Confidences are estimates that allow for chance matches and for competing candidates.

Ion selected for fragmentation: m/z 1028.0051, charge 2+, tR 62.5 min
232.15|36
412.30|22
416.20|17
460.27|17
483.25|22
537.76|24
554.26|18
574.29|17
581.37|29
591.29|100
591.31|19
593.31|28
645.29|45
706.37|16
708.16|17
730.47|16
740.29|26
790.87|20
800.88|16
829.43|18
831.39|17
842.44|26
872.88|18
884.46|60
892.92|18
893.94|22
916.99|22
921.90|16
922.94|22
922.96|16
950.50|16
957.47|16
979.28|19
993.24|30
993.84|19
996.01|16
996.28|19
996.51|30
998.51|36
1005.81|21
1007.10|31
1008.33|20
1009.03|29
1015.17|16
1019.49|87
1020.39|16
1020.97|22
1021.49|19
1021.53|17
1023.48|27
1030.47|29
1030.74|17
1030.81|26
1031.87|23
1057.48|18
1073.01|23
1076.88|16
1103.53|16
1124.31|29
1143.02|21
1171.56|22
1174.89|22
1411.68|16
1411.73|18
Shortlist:
1. LPTM(+15.99)EGPPAFNPPVPFN(+0.98)GR 0.75
2. other 0.25
What each peak is:
232.15|36 n/a
412.30|22 n/a
416.20|17 n/a
460.27|17 n/a
483.25|22 n/a
537.76|24 n/a
554.26|18 n/a
574.29|17 n/a
581.37|29 n/a
591.29|100 y5
591.31|19 n/a
593.31|28 n/a
645.29|45 b6
706.37|16 n/a
708.16|17 n/a
730.47|16 n/a
740.29|26 n/a
790.87|20 n/a
800.88|16 n/a
829.43|18 n/a
831.39|17 n/a
842.44|26 n/a
872.88|18 n/a
884.46|60 y8
892.92|18 n/a
893.94|22 n/a
916.99|22 n/a
921.90|16 n/a
922.94|22 y17^2+
922.96|16 n/a
950.50|16 n/a
957.47|16 n/a
979.28|19 n/a
993.24|30 n/a
993.84|19 n/a
996.01|16 parent-CH4SO^2+
996.28|19 n/a
996.51|30 parent-CH4SO^2+ M+1
998.51|36 y9
1005.81|21 n/a
1007.10|31 n/a
1008.33|20 n/a
1009.03|29 n/a
1015.17|16 n/a
1019.49|87 parent-NH3^2+
1020.39|16 n/a
1020.97|22 n/a
1021.49|19 n/a
1021.53|17 n/a
1023.48|27 n/a
1030.47|29 n/a
1030.74|17 n/a
1030.81|26 n/a
1031.87|23 n/a
1057.48|18 n/a
1073.01|23 n/a
1076.88|16 n/a
1103.53|16 n/a
1124.31|29 n/a
1143.02|21 n/a
1171.56|22 b11
1174.89|22 n/a
1411.68|16 n/a
1411.73|18 n/a

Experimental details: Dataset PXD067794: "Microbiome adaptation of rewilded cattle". Organism(s): Bos taurus. Digestion protease: trypsin. The peptides were measured on timsTOF Pro.